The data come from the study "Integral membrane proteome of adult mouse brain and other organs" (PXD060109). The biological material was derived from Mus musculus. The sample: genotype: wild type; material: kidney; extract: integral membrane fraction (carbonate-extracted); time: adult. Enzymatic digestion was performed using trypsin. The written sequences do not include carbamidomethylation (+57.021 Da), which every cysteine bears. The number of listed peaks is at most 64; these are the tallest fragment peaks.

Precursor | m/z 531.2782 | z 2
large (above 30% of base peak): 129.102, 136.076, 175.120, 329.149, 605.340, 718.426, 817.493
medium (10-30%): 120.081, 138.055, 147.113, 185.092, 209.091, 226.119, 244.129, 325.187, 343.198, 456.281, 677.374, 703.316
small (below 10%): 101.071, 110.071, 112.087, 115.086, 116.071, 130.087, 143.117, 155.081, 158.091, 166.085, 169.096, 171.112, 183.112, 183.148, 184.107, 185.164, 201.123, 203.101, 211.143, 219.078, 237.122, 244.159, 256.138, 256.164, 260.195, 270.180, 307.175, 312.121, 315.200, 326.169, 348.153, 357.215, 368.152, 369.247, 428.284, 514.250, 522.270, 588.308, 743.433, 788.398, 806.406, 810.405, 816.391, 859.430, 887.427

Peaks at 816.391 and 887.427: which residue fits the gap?
That is a gap of 71.036, so it matches alanine (A) (residue mass 71.037).

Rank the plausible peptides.
1. [Acetyl]-GREFGNLAR, secure, 99%

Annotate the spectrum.
m/z 112.09: immonium R-NH3
m/z 120.08: immonium F
m/z 158.09: y1-NH3
m/z 175.12: y1
m/z 256.14: b2
m/z 368.15: b3-NH3
m/z 522.27: precursor-H2O^2+
m/z 703.32: b6
m/z 788.40: y7-H2O
m/z 806.41: y7
m/z 816.39: b7
m/z 859.43: a8
m/z 887.43: b8

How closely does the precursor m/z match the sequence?
The calculated m/z equals 531.2780; accordingly, the error equals +0.4 ppm.

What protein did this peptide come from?
Cytochrome b-c1 complex subunit 8 (Uqcrq, Q9CQ69), residues 2 to 10.

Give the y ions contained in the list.
y1 and y7.